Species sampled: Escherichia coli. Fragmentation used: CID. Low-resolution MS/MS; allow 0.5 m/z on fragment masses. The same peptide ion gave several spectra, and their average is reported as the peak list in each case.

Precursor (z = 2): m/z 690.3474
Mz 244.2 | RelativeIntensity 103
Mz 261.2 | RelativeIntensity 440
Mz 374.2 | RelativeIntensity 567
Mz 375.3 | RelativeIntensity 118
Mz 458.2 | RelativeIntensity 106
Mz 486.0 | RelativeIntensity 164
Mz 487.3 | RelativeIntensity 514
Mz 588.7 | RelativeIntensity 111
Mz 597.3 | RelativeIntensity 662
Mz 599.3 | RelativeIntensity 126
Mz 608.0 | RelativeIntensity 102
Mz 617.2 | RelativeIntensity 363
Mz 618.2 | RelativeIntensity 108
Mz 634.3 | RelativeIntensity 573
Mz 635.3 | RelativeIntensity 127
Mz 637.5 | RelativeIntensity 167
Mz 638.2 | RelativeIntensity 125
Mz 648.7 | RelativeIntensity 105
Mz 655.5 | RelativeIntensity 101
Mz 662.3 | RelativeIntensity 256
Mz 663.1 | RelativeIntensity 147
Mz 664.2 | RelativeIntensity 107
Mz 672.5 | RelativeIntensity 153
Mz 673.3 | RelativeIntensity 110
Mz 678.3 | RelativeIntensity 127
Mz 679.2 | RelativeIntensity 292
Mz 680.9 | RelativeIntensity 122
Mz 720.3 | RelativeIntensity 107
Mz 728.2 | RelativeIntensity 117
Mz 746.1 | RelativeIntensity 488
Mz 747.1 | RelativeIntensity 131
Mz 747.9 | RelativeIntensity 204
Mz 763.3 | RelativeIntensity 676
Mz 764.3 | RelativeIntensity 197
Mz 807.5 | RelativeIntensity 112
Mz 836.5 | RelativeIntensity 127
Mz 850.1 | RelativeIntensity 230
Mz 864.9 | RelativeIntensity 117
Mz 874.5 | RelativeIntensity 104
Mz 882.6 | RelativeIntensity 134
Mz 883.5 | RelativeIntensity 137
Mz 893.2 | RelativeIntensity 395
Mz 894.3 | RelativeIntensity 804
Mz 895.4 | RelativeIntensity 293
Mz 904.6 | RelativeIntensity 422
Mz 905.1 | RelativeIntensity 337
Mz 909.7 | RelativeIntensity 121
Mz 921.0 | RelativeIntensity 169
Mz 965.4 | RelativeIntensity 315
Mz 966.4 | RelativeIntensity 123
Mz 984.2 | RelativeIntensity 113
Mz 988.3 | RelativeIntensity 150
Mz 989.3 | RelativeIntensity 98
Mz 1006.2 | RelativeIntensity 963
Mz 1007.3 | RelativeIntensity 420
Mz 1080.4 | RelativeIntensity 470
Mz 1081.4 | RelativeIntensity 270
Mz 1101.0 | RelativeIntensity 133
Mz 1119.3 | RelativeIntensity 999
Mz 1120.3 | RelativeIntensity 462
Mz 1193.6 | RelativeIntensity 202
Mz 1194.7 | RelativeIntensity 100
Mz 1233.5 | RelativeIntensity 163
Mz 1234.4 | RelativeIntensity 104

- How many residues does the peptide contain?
  12 residues.

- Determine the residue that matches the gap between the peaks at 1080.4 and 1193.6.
  The separation is 113.2, consistent with leucine or isoleucine (L/I) at residue mass 113.1.

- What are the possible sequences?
  1. GEIDAMEFLINK, probability 99%

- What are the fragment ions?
  y2 261.2
y3 374.2
y3+i 375.3
a5 458.2
b5 486.0
y4 487.3
y10(2+) 597.3
b6 617.2
b6+i 618.2
y5 634.3
y5+i 635.3
b7-H2O 728.2
b7 746.1
b7+i 747.1
y6 763.3
y6+i 764.3
b8 893.2
y7 894.3
y7+i 895.4
y8 965.4
y8+i 966.4
b9-H2O 988.3
b9-H2O+i 989.3
b9 1006.2
b9+i 1007.3
y9 1080.4
y9+i 1081.4
b10 1119.3
b10+i 1120.3
y10 1193.6
y10+i 1194.7
b11 1233.5
b11+i 1234.4

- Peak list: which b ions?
  b5, b6, b7, b8, b9, b10 and b11.

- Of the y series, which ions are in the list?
  y2, y3, y4, y5, y6, y7, y8, y9 and y10.

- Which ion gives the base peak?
  m/z 1119.3 is due to b10, that is, the first 10 residues (GEIDAMEFLI), charge 1+.

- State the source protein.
  Transcription termination factor Rho (rho, P0AG30), residues 391 to 402.